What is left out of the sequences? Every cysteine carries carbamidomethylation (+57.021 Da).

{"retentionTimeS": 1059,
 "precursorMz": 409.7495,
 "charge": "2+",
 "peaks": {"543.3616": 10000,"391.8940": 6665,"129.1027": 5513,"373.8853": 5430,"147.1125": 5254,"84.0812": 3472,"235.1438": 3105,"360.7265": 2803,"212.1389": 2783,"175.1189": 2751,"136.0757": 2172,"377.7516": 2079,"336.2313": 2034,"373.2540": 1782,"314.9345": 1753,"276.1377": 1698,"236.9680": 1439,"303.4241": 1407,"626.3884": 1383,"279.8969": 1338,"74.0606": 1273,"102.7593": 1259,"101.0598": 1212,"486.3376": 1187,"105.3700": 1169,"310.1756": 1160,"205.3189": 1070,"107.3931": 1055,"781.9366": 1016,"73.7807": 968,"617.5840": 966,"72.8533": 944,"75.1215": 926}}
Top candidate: M(+15.99)KGIVVR - confident
PTMs: oxidation on M1 | Formula: C35H67N11O9S | Calculated monoisotopic mass: 817.4844 Da | Protein: Quaternary amine transport ATP-binding protein (BATR1942_20135, A0ABM5M468) | Taxon: Bacillus atrophaeus | Neutral mass: 817.484 Da | Order not shown by the fragments: none
Peaks accounted for: [(175.1189, "y1"), (373.2540, "y3"), (486.3376, "y4"), (543.3616, "y5"), (336.2313, "y6(2+)"), (276.1377, "b2"), (212.1389, "b2-64"), (377.7516, "p-64(2+)"), (84.0812, "immonium K-17")]

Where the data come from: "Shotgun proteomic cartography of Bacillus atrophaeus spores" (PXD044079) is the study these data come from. The sample was taken from Bacillus atrophaeus ATCC 9372. Recorded for this sample: strain: ATCC 9372; material: spores; extract: SDS-PAGE single band, trypsin digest. For digestion, trypsin was used. The instrument used was Q Exactive HF.